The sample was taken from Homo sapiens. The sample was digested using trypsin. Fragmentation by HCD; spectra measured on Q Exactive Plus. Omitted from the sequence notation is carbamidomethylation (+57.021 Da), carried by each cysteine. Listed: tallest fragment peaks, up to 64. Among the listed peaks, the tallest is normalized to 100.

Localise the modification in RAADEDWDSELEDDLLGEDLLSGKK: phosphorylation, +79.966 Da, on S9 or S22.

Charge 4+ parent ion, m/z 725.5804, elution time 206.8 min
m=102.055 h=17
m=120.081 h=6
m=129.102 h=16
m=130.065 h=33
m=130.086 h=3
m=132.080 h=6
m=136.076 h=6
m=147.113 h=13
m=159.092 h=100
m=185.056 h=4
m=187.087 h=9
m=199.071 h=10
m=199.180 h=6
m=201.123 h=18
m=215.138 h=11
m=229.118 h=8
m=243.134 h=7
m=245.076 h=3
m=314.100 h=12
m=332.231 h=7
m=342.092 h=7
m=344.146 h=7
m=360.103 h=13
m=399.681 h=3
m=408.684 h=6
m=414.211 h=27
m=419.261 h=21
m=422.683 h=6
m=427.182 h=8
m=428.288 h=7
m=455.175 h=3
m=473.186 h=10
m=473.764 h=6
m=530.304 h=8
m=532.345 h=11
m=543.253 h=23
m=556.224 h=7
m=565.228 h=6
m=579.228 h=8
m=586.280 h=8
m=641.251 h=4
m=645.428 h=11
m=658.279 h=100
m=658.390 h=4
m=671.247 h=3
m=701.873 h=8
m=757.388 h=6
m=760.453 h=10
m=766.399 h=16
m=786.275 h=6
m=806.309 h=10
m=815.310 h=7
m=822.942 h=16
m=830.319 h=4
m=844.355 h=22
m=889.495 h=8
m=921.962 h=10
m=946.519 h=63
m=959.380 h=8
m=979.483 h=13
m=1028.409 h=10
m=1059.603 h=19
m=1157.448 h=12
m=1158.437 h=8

The residue carrying it is S9: RAADEDWDS[+79.9663]ELEDDLLGEDLLSGKK. Ion evidence (y4 at 419.261, y9 at 946.519 and y10 at 1059.603) fits S9, not S22.

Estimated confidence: 99%
Fragment ions: imm(E) 102.055, y1-H2O 129.102, y1-NH3 130.086, y1 147.113, imm(W) 159.092, internal LS 201.123, internal EL-CO 215.138, internal DL 229.118, internal EL 243.134, internal DE 245.076, y3 332.231, internal DED-H2O 342.092, internal DDL 344.146, internal DED 360.103, b4 414.211, y4 419.261, b7 2+ 422.683, internal LEDD 473.186, y9 2+ 473.764, y10 2+ 530.304, y5 532.345, b5 543.253, b10-H3PO4 2+ 579.228, b6-NH3 641.251, y6 645.428, b6 658.279, y13 2+ 701.873, y14-H2O 2+ 757.388, y7 760.453, y14 2+ 766.399, b14-H3PO4 2+ 815.310, y15 2+ 822.942, b7 844.355, y8 889.495, y17-H3PO4 2+ 921.962, y9 946.519, b8 959.380, y18-H3PO4 2+ 979.483, b9-H3PO4 1028.409, y10 1059.603, b10-H3PO4 1157.448